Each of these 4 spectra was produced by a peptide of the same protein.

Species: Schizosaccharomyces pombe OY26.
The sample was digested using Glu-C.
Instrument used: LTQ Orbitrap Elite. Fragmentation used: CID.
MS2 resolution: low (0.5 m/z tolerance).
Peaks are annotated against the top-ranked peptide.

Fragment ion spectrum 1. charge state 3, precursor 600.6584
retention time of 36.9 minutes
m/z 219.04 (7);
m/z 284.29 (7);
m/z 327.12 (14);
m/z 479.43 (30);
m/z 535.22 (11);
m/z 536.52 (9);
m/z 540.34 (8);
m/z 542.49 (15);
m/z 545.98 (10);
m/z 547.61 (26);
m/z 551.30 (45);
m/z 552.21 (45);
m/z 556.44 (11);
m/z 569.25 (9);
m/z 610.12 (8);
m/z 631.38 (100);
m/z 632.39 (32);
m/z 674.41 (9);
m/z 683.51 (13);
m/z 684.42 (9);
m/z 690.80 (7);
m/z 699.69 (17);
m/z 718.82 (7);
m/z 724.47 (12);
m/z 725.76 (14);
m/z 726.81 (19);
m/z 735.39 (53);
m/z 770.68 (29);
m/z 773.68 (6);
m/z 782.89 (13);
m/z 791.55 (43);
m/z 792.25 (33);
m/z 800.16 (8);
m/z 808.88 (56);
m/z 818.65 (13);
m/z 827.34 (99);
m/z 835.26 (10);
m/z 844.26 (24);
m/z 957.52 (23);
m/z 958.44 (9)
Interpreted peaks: 219.04 y2, 808.88 y14 2+, 844.26 y15 2+, 540.34 b5, 724.47 b7, 683.51 b12 2+, 726.81 b13 2+, 791.55 b14 2+, 827.34 b15 2+, 610.12 b11-H2O 2+, 674.41 b12-H2O 2+ or y6-H2O, 782.89 b14-NH3 2+ or b14-H2O 2+
Match: LAAQRALKQKQESEAE, probability 0.99

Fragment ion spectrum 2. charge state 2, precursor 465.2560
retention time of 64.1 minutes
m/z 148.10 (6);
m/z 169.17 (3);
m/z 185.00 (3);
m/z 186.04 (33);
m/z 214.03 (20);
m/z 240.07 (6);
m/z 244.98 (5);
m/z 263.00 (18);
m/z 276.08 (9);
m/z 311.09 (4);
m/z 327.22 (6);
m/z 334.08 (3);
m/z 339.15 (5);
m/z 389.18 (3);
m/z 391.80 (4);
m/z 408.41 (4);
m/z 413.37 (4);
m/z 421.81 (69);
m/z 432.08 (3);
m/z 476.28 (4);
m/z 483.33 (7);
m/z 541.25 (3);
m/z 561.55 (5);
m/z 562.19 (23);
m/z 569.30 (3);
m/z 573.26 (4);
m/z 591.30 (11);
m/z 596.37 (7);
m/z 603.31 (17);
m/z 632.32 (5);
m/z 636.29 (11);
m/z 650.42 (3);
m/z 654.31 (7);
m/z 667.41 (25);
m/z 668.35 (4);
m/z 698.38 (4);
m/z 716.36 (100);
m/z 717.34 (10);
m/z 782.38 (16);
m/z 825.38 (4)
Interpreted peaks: 148.10 y1, 263.00 y2, 334.08 y3, 603.31 y5, 716.36 y6, 408.41 y7 2+, 214.03 b2, 327.22 b3, 483.33 b4, 596.37 b5, 667.41 b6, 782.38 b7, 244.98 y2-H2O, 698.38 y6-H2O, 650.42 b6-NH3, 186.04 a2, 668.35 b6 13C, 717.34 y6 13C
Match: NVLRLADE, probability 0.99

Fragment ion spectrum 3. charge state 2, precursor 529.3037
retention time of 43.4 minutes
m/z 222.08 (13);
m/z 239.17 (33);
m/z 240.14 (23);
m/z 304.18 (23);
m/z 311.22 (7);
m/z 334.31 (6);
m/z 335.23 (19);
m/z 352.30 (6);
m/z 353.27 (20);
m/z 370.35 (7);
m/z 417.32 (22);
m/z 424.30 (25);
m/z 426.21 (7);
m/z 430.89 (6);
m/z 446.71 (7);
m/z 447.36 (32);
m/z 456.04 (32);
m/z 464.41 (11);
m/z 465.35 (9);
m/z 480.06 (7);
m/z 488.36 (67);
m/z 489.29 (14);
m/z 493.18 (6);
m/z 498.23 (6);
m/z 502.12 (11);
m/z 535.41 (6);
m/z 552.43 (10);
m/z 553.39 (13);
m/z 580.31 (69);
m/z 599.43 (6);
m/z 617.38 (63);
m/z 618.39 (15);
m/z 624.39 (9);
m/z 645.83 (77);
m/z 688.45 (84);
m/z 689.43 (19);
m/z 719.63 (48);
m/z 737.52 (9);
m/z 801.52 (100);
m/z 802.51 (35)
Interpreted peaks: 304.18 y2, 417.32 y3, 488.36 y4, 617.38 y5, 688.45 y6, 801.52 y7, 370.35 b3, 456.04 b8 2+, 599.43 y5-H2O, 239.17 b2-H2O, 352.30 b3-H2O, 353.27 b3-NH3, 424.30 b4-NH3, 552.43 b5-H2O, 553.39 b5-NH3, 624.39 b6-NH3, 737.52 b7-NH3, 489.29 y4 13C, 618.39 y5 13C, 689.43 y6 13C, 802.51 y7 13C
Match: QKLAEAIRE, probability 0.99

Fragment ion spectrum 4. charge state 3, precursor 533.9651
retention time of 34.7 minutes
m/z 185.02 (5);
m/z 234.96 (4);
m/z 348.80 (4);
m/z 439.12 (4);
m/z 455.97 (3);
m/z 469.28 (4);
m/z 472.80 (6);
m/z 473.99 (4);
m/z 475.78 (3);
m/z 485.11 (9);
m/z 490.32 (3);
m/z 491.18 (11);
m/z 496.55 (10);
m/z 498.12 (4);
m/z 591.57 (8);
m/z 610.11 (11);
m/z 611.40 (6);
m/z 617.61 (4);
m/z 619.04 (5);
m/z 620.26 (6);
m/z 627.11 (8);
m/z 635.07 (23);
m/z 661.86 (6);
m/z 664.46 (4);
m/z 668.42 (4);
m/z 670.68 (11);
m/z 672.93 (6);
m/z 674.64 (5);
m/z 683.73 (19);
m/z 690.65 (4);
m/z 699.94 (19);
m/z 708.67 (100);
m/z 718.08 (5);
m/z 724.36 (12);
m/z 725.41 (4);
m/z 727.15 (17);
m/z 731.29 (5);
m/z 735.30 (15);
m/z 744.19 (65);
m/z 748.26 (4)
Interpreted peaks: 234.96 y2, 620.26 y5, 748.26 y6, 672.93 y11 2+, 708.67 y12 2+, 744.19 y13 2+, 496.55 y13 3+, 185.02 b2, 611.40 b6, 724.36 b7, 491.18 b9 2+, 619.04 b11 2+, 683.73 b12 2+, 727.15 b13 2+, 485.11 b13 3+, 731.29 y6-NH3, 610.11 b11-H2O 2+, 735.30 y13-NH3 2+ or y13-H2O 2+, 725.41 b7 13C
Match: LAAQRALKQKQESE, probability 0.99

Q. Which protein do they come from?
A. Eukaryotic translation initiation factor 3 subunit A (tif32, O74760).

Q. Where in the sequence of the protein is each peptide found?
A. NVLRLADE (10-17), LAAQRALKQKQESE (585-598), LAAQRALKQKQESEAE (585-600), QKLAEAIRE (784-792).

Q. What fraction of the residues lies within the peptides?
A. 33 of 932 residues, which is 4%.